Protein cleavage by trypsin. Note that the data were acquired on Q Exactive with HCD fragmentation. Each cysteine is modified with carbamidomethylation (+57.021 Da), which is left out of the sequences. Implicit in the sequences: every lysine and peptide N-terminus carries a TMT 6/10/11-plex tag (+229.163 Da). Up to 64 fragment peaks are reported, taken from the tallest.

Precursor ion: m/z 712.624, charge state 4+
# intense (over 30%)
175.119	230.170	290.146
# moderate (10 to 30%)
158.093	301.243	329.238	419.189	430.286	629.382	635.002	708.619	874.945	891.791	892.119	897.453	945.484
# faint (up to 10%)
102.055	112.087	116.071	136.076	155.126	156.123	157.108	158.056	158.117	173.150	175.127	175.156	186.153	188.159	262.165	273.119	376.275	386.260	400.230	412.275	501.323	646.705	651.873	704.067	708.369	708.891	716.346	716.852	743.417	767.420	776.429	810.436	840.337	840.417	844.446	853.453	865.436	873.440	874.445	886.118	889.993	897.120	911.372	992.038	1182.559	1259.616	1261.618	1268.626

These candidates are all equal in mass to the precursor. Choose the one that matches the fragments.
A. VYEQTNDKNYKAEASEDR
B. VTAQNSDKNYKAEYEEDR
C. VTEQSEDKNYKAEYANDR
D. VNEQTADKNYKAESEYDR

B. Series b and y, matched ions: 8 for A, 21 for B, 7 for C and 6 for D.

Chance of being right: 99%
Labelled peaks: y1+ 175.12; y2+ 290.15; y3+ 419.19; y6+ 840.34; y7+ 911.37; y8+ 1268.63; y9++ 716.35; y11+++ 635.00; y17+++ 840.42; b1+ 329.24; b2+ 430.29; b3+ 501.32; b4+ 629.38; b5+ 743.42; b7+ 945.48; b8++ 651.87; b9++ 708.89; b14+++ 767.42; b15+++ 810.44; b16+++ 853.45; b17+++ 891.79; y1-H2O+ 157.11; y1-NH3+ 158.09; y2-NH3+ 273.12; b2-H2O+ 412.28; a1+ 301.24; precursor-NH3++++ 708.37; imm E 102.06; imm R-NH3 112.09; imm Y 136.08; tag ion 230.17; precursor-NH3++++ iso1 708.62; y9++ iso1 716.85; b17+++ iso1 892.12